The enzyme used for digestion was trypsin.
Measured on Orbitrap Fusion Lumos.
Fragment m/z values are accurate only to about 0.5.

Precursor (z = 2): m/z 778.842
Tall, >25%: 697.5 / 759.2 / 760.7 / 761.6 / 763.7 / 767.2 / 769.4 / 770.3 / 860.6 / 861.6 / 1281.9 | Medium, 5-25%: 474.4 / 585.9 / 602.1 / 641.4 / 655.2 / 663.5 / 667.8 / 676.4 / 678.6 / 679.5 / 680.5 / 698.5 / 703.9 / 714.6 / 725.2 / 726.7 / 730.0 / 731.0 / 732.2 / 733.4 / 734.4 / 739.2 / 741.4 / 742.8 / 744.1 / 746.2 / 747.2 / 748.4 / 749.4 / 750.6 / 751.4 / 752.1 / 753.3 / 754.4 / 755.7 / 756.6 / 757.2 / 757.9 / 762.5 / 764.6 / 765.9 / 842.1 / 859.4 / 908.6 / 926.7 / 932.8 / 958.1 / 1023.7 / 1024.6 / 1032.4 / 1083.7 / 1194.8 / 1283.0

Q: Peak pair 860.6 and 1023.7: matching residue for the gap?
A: Spacing 163.1 -> tyrosine (Y), residue mass 163.1.

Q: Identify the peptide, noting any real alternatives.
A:
  FQSGNYPSSDGNQR: 99%

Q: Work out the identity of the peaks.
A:
| m/z | ion |
|---|---|
| 474.4 | y4 |
| 676.4 | y6 +SD |
| 763.7 | y7 +S |
| 860.6 | y8 +P |
| 1023.7 | y9 +Y |
| 1194.8 | y11 +GN |
| 1281.9 | y12 +S |
| 697.5 | b6 |
| 1083.7 | b10 |
| 679.5 | b6-H2O |
| 680.5 | b6-NH3 |
| 769.4 | p-H2O²⁺ |
| 698.5 | b6 isotope |
| 764.6 | y7 isotope |
| 861.6 | y8 isotope |
| 1024.6 | y9 isotope |
| 1283.0 | y12 isotope |

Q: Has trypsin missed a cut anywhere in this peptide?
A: Missed cleavages: none.

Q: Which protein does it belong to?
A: Uncharacterized protein (SELMODRAFT_86123, D8R5G6), residues 274 to 287 (other genes whose proteins hold it: 1).